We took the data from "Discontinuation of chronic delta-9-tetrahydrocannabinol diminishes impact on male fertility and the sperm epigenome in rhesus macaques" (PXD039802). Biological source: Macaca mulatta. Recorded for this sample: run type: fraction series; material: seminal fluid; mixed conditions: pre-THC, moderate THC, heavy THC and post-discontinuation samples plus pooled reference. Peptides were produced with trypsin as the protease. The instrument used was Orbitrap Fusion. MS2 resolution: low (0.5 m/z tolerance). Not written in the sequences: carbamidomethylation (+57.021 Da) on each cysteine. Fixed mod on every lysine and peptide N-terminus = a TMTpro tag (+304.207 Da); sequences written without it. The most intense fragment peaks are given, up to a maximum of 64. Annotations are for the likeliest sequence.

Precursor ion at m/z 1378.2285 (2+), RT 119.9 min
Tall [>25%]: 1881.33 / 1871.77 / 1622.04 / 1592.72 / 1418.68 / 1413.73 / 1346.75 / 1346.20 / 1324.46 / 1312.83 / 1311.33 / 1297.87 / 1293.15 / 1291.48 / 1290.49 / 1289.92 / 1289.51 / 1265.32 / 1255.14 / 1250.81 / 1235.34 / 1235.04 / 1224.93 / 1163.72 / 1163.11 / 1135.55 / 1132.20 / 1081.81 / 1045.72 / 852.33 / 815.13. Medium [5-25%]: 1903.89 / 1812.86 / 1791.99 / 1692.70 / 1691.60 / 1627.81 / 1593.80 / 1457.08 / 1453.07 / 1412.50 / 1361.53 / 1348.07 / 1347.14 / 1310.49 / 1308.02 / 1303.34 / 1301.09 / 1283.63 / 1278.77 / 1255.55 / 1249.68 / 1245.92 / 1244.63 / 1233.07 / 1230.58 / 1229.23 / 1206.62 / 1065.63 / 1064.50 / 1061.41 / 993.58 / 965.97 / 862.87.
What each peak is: 1135.55 y7, 1592.72 y11, 1903.89 y14, 852.33 b5, 1064.50 b7, 1163.72 b8, 1278.77 b9, 1593.80 y11 M+1
Candidate sequences: {"ALFTDLVVDVQDTFM(+15.99)SAMK": 0.40, "ALFTDLVVDVQDTFMSAM(+15.99)K": 0.30}
Precursor neutral mass: 2754.442 Da